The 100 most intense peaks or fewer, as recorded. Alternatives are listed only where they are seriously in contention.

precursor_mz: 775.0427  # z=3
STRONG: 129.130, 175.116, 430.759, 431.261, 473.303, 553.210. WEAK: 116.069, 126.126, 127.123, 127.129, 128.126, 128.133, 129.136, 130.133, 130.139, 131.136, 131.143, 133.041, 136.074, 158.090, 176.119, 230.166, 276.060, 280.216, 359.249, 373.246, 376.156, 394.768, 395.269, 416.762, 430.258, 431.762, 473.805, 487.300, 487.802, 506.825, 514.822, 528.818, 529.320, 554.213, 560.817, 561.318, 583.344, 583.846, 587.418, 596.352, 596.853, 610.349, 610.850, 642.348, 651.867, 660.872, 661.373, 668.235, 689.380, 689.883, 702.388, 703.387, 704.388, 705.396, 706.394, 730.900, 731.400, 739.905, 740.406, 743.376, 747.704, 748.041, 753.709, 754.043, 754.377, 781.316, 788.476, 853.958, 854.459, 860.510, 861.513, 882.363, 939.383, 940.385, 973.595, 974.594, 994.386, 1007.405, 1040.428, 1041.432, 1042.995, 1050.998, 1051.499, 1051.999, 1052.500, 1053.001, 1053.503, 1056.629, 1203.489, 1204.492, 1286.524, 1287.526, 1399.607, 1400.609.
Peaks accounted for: 175.116 y1 +R, 553.210 y3 +C(+57.02)W(+31.99), 668.235 y4 +D, 781.316 y5 +L, 882.363 y6 +T, 939.383 y7 +G, 1040.428 y8 +T, 1203.489 y9 +Y, 587.418 b1 +(+229.16)-K(+229.16), 373.246 b3²⁺ +GT, 860.510 b4 +D, 430.759 b4²⁺, 973.595 b5 +I, 487.300 b5²⁺, 560.817 b6²⁺ +M(+15.99), 642.348 b7²⁺ +Y, 158.090 y1-NH3, 376.156 y2-NH3, 1286.524 y10-CH4SO, 1399.607 y11-CH4SO, 1056.629 b6-CH4SO, 753.709 precursor-CH4SO³⁺, 276.060 DC(+57.02) internal, 133.041 immonium C(cam), 136.074 immonium Y, 230.166 cleaved tag, 126.126 reporter, 127.123 reporter, 127.129 reporter, 128.126 reporter, 128.133 reporter, 129.130 reporter, 129.136 reporter, 130.133 reporter, 130.139 reporter, 131.136 reporter, 131.143 reporter, 176.119 y1 M+1, 431.261 b4²⁺ M+1, 431.762 b4²⁺ M+2, 487.802 b5²⁺ M+1, 554.213 y3 M+1, 561.318 b6²⁺ M+1, 754.043 precursor-CH4SO³⁺ M+1, 754.377 precursor-CH4SO³⁺ M+2, 861.513 b4 M+1, 940.385 y7 M+1, 974.594 b5 M+1, 1041.432 y8 M+1, 1204.492 y9 M+1, 1287.526 y10-CH4SO M+1, 1400.609 y11-CH4SO M+1
Candidate peptides:
  (+229.16)-K(+229.16)GTDIM(+15.99)YTGTLDC(+57.02)W(+31.99)R	fairly high
Modified residues: a TMT 6/10/11-plex tag on the N-terminus, a TMT 6/10/11-plex tag on K1, oxidation on M6, carbamidomethylation on C13 and dioxidation on W14 | Formula: C94[13C]8H161N23[15N]2O32S2 | Monoisotopic mass: 2322.1390 Da | Bonds covered: 12 of 14 | Protein match: ADP/ATP translocase 2 (Slc25a5, P51881) | Measured neutral mass: 2322.106 Da

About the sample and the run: Organism(s): Mus musculus. Experimental condition: run type: fraction series; material: striatum; mixed conditions: vehicle + L-dopa and sitagliptin + L-dopa; fraction: fraction 01. The proteins were cleaved with trypsin. The spectra come from Orbitrap Exploris 240, and fragmentation was by HCD.